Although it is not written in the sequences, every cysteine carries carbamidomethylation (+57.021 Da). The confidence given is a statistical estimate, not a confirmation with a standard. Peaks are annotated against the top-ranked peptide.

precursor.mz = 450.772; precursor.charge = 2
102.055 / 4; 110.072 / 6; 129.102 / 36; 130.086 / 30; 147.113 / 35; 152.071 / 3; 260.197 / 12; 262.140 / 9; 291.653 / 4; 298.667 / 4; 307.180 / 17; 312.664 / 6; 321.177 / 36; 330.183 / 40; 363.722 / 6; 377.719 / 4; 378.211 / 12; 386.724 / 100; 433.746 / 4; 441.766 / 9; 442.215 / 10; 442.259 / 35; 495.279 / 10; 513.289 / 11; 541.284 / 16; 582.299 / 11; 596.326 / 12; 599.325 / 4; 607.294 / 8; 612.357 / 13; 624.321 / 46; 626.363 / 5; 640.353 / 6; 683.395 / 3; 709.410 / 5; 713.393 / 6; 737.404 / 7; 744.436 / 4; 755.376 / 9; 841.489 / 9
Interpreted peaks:
* 147.113 = y1
* 260.197 = y2
* 744.436 = y7
* 321.177 = b6++
* 377.719 = b7++
* 129.102 = y1-H2O
* 130.086 = y1-NH3
* 495.279 = b5-NH3
* 624.321 = b6-NH3
* 312.664 = b6-NH3++
* 737.404 = b7-NH3
* 441.766 = prec-H2O++
* 442.259 = prec-NH3++
* 102.055 = imm. E
Candidate sequences:
#1 RARAGEIK 90%
Calculated monoisotopic mass: 899.5301 Da
Intensity explained: 45%
Backbone bonds with an ion: 3 of 7
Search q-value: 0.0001
Measured neutral mass: 899.529 Da
Stretches of unproven order: A2-E6
Probably co-isolated: RNNGVVDK [z=2] - y2 262.140, b4 442.215, b5 541.284, b6 640.353, b7 755.376

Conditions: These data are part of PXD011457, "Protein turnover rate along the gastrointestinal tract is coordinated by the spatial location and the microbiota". Sample origin: Mus musculus. Sample details: fraction: SAX fraction pH 11. The protein sample was treated with trypsin for digestion. Fragmented using HCD.